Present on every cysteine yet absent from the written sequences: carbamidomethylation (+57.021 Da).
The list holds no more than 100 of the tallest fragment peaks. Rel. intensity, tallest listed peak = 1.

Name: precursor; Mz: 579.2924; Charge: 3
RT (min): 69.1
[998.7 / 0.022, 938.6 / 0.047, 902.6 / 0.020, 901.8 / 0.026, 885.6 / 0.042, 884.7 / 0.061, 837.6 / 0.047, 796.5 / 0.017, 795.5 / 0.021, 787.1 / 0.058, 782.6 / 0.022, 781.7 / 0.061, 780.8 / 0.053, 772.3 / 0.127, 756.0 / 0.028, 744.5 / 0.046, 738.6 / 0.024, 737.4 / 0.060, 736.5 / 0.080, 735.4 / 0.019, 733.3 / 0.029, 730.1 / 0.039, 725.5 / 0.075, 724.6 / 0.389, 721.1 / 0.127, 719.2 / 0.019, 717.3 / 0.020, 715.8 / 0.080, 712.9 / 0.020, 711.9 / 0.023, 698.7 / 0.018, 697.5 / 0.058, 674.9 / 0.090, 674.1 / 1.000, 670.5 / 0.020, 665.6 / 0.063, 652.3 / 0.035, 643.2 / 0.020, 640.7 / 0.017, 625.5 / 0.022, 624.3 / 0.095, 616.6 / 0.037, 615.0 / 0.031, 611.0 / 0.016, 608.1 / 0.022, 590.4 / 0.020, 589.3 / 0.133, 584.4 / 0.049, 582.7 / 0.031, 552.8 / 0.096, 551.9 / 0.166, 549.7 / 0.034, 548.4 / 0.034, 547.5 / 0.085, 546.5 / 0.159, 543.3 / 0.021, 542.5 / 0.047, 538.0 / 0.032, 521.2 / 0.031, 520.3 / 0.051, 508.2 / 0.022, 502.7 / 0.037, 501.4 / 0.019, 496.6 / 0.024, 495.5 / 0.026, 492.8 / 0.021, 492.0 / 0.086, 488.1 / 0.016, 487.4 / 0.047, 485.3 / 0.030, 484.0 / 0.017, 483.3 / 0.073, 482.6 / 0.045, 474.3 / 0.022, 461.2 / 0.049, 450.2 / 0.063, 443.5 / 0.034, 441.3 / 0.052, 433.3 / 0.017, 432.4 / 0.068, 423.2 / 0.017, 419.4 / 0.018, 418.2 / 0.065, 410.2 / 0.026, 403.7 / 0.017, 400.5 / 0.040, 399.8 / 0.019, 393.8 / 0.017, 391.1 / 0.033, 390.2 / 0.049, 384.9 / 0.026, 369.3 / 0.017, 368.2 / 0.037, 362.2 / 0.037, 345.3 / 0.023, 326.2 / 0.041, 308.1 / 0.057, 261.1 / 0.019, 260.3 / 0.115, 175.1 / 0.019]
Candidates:
  (fo)-M(ox)LTPEHVFIHPGWK (confidence 90%)
Modifications: formylation on the N-terminus and oxidation on M1; Monoisotopic mass: 1734.8552 Da; Precursor mass error: +0.1 ppm; Cleavages seen: 2 of 13; Source protein: Complement C1s subcomponent (C1S, P09871); Residues: 502-515; Protein's organism: Homo sapiens; Measured neutral mass: 1734.855 Da; Order not shown by the fragments: M1-L2, T3-I9, H10-K14
Fragment matches: 362.2 a3 | 492.0 y8^2+ or b8-17^2+ | 624.3 y5 | 674.1 y11^2+ or b11^2+ | 715.8 y12-17^2+ or y12-18^2+ | 724.6 y12^2+ | 772.3 y13-18^2+ or y13-17^2+

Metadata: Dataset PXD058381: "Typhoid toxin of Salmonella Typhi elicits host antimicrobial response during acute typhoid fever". Source species: Homo sapiens. Plasma immunodepleted of 14 abundant proteins (MARS-14), acetone precipitated, S-Trap trypsin digestion; nanoLC (125 min gradient, C18) on Orbitrap Elite, label-free quantification with MaxQuant. Sample conditions: material: blood plasma, immunodepleted of 14 abundant proteins. The proteins had been digested by trypsin. The fragmentation method was CID, and the measurements were made on LTQ Orbitrap Elite. MS2 resolution: low (0.5 m/z tolerance).